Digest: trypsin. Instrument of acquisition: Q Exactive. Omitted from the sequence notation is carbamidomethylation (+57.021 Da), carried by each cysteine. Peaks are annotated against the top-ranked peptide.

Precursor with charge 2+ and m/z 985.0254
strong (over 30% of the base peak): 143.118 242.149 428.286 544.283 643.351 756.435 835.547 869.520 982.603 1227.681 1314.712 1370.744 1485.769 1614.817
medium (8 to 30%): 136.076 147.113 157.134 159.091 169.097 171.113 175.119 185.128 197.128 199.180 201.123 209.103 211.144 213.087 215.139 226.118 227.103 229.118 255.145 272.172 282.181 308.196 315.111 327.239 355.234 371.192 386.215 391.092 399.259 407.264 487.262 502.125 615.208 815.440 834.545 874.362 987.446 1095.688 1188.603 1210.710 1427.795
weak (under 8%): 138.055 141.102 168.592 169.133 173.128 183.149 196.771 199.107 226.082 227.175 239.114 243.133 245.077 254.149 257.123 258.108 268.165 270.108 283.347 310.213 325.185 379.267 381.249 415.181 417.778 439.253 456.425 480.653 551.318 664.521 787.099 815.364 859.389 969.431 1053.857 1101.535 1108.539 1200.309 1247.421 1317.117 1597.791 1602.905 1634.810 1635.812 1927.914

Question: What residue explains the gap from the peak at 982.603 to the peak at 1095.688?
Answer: gap=113.085; residue=leucine or isoleucine (L/I); residue mass=113.084

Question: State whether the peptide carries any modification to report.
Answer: Nope.

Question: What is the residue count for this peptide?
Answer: Residue count: 18.

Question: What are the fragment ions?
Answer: y1 +R 175.119 | y2 +P 272.172 | y3 +N 386.215 | y4 +T 487.262 | y5 +G 544.283 | y6 +V 643.351 | y7 +L 756.435 | y8 +L 869.520 | y9 +L 982.603 | y10 +L 1095.688 | y11 +D 1210.710 | y12 +C 1370.744 | y13 +D 1485.769 | y14 +E 1614.817 | b2 +IA 185.128 | b3 +G 242.149 | b4 +I 355.234 | b8 874.362 | b9 +L 987.446 | y2-NH3 255.145 | y14-NH3 1597.791 | b9-H2O 969.431 | a2 157.134 | a4 327.239 | int GI-CO 143.118 | int GI 171.113 | int LL-CO 199.180 | int DL-CO 201.123 | int IE-CO 215.139 | int LL 227.175 | int DL 229.118 | int IE 243.133 | int ED 245.077 | int AGIE 371.192 | int DCD 391.092 | int GIED 415.181

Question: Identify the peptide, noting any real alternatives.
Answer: IAGIEDCDLLLLVGTNPR
Confidence: very strong